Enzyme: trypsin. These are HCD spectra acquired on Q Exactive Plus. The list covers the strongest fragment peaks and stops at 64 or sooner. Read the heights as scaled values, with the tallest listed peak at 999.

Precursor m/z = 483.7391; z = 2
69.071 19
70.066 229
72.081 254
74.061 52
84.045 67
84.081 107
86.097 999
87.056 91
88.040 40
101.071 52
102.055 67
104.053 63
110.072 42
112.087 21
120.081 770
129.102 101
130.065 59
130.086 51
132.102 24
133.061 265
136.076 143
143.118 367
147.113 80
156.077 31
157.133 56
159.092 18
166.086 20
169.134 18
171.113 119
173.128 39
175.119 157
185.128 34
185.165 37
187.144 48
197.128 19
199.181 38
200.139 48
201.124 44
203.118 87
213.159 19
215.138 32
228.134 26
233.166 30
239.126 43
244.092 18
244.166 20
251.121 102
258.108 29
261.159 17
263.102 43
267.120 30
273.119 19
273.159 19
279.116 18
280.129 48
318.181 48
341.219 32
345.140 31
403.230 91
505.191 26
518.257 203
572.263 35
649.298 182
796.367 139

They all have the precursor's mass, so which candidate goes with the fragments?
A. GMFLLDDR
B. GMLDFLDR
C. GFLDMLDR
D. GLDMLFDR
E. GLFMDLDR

Option E. Looking at matched b and y ions, we get 2 for A, 2 for B, 4 for C, 3 for D and 7 for E.

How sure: 0.98
Fragment matches: 86.097 [immonium L/I], 88.040 [immonium D], 104.053 [immonium M], 112.087 [immonium R-NH3], 120.081 [immonium F], 143.118 [a2], 171.113 [b2], 175.119 [y1], 233.166 [internal LF-CO], 251.121 [y4-NH3^2], 261.159 [internal LF], 273.119 [y2-NH3], 279.116 [internal FM], 318.181 [b3], 403.230 [y3], 518.257 [y4], 649.298 [y5], 796.367 [y6]